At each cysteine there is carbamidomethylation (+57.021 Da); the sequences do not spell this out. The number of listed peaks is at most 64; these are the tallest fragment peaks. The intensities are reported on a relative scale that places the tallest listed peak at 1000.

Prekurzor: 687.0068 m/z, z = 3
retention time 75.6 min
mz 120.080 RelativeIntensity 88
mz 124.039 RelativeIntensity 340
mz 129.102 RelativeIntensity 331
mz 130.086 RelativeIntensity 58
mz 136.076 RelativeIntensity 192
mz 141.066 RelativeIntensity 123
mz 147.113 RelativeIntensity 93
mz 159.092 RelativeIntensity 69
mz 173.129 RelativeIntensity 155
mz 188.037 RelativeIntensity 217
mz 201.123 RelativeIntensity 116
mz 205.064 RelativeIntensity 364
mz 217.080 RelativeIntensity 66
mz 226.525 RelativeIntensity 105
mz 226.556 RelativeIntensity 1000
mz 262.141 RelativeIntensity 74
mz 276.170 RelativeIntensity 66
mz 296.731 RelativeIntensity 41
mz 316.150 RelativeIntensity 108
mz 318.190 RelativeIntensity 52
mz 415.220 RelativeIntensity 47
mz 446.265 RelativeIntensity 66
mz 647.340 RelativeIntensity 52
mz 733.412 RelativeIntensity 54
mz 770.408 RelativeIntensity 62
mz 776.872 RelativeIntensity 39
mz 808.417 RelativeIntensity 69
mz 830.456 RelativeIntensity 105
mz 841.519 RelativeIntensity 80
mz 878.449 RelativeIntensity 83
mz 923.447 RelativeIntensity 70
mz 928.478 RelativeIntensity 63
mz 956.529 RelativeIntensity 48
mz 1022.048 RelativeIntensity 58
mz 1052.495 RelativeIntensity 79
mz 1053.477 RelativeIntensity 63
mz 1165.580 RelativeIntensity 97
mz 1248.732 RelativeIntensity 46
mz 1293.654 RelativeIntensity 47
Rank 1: GM(ox)VTDVFKLEDYQAALDK
Certainty: 99%
Modified residues: oxidation on M2
Formula: C91H143N21O31S
Share of listed intensity explained: 42%
Backbone bonds with an ion: 11 of 17
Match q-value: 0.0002
Neutral mass: 2057.999 Da
Order not fixed by the main ion series: G1-M2, T4-D5, V6-F7, Y12-A14, A15-L16
Peaks accounted for:
mz 120.080 RelativeIntensity 88 id imm F
mz 124.039 RelativeIntensity 340 id ?
mz 129.102 RelativeIntensity 331 id y1-H2O+
mz 130.086 RelativeIntensity 58 id y1-NH3+
mz 136.076 RelativeIntensity 192 id imm Y
mz 141.066 RelativeIntensity 123 id b2-CH4SO+
mz 147.113 RelativeIntensity 93 id y1+
mz 159.092 RelativeIntensity 69 id ?
mz 173.129 RelativeIntensity 155 id ?
mz 188.037 RelativeIntensity 217 id ?
mz 201.123 RelativeIntensity 116 id ?
mz 205.064 RelativeIntensity 364 id b2+
mz 217.080 RelativeIntensity 66 id ?
mz 226.525 RelativeIntensity 105 id ?
mz 226.556 RelativeIntensity 1000 id ?
mz 262.141 RelativeIntensity 74 id y2+
mz 276.170 RelativeIntensity 66 id ?
mz 296.731 RelativeIntensity 41 id ?
mz 316.150 RelativeIntensity 108 id int(VTD)
mz 318.190 RelativeIntensity 52 id ?
mz 415.220 RelativeIntensity 47 id int(VTDV)
mz 446.265 RelativeIntensity 66 id y4+
mz 647.340 RelativeIntensity 52 id y11++
mz 733.412 RelativeIntensity 54 id ?
mz 770.408 RelativeIntensity 62 id y13++
mz 776.872 RelativeIntensity 39 id ?
mz 808.417 RelativeIntensity 69 id y7+
mz 830.456 RelativeIntensity 105 id ?
mz 841.519 RelativeIntensity 80 id ?
mz 878.449 RelativeIntensity 83 id y15++
mz 923.447 RelativeIntensity 70 id y8+
mz 928.478 RelativeIntensity 63 id ?
mz 956.529 RelativeIntensity 48 id ?
mz 1022.048 RelativeIntensity 58 id ?
mz 1052.495 RelativeIntensity 79 id y9+
mz 1053.477 RelativeIntensity 63 id ?
mz 1165.580 RelativeIntensity 97 id y10+
mz 1248.732 RelativeIntensity 46 id ?
mz 1293.654 RelativeIntensity 47 id ?

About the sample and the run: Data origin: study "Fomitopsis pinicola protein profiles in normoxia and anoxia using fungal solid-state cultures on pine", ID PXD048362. Material from Fomitopsis pinicola was analysed. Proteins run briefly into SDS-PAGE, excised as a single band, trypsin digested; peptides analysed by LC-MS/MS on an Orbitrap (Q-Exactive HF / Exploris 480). Digestion enzyme: trypsin. Acquisition was done on Orbitrap Exploris 480.